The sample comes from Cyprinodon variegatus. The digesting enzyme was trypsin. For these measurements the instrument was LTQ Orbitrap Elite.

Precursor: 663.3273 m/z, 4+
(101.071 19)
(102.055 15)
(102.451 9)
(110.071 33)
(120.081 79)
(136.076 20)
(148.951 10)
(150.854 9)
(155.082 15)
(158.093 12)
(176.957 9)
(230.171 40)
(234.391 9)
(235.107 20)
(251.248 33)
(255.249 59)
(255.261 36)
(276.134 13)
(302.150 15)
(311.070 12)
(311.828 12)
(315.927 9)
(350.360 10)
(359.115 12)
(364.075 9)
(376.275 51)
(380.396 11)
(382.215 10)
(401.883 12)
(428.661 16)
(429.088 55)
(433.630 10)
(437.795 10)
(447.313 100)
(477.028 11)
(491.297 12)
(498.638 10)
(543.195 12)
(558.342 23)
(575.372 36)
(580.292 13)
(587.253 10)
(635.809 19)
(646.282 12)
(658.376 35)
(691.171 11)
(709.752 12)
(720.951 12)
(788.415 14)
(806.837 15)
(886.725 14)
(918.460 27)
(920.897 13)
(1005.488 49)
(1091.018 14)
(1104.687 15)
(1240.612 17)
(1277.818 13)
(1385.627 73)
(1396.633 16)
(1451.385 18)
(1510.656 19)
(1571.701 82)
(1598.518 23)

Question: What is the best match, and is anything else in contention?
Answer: [TMT6plex]-IEWMESHQDADLEDFQAK[TMT6plex] (99%)

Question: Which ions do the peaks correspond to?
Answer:
376.275 → y1
447.313 → y2
575.372 → y3
658.376 → b3
918.460 → b5
1005.488 → b6
635.809 → b8 2+
1385.627 → b9
1571.701 → b11
558.342 → y3-NH3
276.134 → internal FQ
101.071 → imm. Q
102.055 → imm. E
110.071 → imm. H
120.081 → imm. F
230.171 → tag ion